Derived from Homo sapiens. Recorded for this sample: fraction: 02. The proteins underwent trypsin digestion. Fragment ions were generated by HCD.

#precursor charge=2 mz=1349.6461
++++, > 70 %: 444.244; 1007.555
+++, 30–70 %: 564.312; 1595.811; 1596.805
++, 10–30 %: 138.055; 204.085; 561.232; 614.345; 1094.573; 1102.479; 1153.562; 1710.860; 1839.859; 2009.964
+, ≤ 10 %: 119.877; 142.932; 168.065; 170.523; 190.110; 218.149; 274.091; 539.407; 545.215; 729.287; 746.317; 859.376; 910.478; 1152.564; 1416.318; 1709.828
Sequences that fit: {"MDSNIQGIENPGFEASPPAQGIPEAK picked at isotope +1": "85%"}
Modified residues: none | Formula: C116H181N31O41S | Theoretical neutral mass: 2696.2752 Da | Share of listed intensity explained: 70% | Bond coverage: 9 of 25 | Organism: Homo sapiens | Precursor neutral mass: 2697.278 Da (M+1 peak) | Order not shown by the fragments: M1-I5, Q6-G7, I8-E9, P11-A15, P17-Q20, G21-I22, P23-E24, A25-K26
Interpreted peaks: 218.15 = y2, 444.24 = y4, 561.23 = b5, 564.31 = internal PPAQGI, 614.35 = y6, 729.29 = b7-NH3, 746.32 = b7, 1007.56 = y10, 1094.57 = y11, 1102.48 = b10, 1595.81 = y16, 1596.81 = y16 M+1, 1709.83 = y17